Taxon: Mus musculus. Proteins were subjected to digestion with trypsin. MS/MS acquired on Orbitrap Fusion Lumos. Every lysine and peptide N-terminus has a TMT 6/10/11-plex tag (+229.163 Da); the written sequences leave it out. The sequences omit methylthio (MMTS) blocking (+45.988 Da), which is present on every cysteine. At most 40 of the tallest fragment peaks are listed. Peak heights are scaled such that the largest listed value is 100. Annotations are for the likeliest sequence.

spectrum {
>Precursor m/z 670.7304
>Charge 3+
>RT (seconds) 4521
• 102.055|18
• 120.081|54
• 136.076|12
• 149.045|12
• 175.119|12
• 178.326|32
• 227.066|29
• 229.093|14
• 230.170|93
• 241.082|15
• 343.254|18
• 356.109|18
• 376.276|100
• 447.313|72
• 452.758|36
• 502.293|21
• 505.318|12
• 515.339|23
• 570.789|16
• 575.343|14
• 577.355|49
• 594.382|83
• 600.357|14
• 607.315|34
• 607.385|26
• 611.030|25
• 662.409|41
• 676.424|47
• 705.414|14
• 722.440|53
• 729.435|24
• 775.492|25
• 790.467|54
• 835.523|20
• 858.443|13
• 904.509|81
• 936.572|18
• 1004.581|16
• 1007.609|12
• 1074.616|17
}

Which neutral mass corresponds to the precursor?
A neutral mass of 2009.169 Da follows from (m/z − 1.00728) × 3.

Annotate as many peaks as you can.
376.276: y1 +K
447.313: y2 +A
594.382: y3 +F
722.440: y4 +Q
835.523: y5 +L
936.572: y6 +T
1007.609: y7 +A
343.254: b1 +I
577.355: b3 +SF
676.424: b4 +V
790.467: b5 +N
904.509: b6 +N
1074.616: b8 +VA
705.414: y4-17
229.093: internal NN
120.081: imm(F)
230.170: whole tag

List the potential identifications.
ISFVNNVATLQFAK (prob. 99%)

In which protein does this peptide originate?
Titin (Ttn, A2ASS6), residues 6547 to 6560.

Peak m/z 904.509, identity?
The ion b6 accounts for m/z 904.509: the first 6 residues (ISFVNN), charge 1+.

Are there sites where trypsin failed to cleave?
No.

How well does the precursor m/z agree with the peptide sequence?
The computed m/z is 670.7311; the error is therefore -1.1 ppm.